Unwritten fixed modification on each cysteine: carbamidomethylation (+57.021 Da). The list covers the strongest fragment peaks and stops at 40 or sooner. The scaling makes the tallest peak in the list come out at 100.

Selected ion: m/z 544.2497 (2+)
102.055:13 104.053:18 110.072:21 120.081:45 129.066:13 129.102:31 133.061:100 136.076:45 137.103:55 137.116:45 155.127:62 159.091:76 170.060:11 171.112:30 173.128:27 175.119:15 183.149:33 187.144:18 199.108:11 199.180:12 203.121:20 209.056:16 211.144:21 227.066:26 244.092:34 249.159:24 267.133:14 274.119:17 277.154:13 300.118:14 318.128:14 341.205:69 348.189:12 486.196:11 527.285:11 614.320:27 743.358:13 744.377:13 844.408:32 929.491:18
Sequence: DQTESWWK[Label:13C(6)15N(2)]
P(correct): 99%
Not ruled out: none found
Formula: C43[13C]6H66N10[15N]2O16
Theoretical neutral mass: 1086.4862 Da
Cleavages seen: 6 of 7
Taxon: Homo sapiens
Measured neutral mass: 1086.485 Da
Residues the ladder does not order: D1-Q2
Assignments:
102.055 13 imm. E
104.053 18 n/a
110.072 21 n/a
120.081 45 n/a
129.066 13 n/a
129.102 31 n/a
133.061 100 n/a
136.076 45 n/a
137.103 55 n/a
137.116 45 y1-H2O
155.127 62 y1
159.091 76 imm. W
170.060 11 n/a
171.112 30 n/a
173.128 27 n/a
175.119 15 n/a
183.149 33 n/a
187.144 18 n/a
199.108 11 n/a
199.180 12 n/a
203.121 20 n/a
209.056 16 n/a
211.144 21 n/a
227.066 26 b2-NH3
244.092 34 b2
249.159 24 n/a
267.133 14 n/a
274.119 17 n/a
277.154 13 n/a
300.118 14 int TES-H2O
318.128 14 int TES
341.205 69 y2
348.189 12 n/a
486.196 11 n/a
527.285 11 y3
614.320 27 y4
743.358 13 y5
744.377 13 n/a
844.408 32 y6
929.491 18 n/a

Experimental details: The sample material stems from Homo sapiens. Conditions of this sample: strain: HEK293T; material: nuclear extract pull-down; extract: mononucleosome pull-down, in-gel digest; bait: H2AK119ub1 mononucleosome and unmodified H2A mononucleosome mixed. The digest was prepared with trypsin. Fragmentation: HCD; instrument: Q Exactive.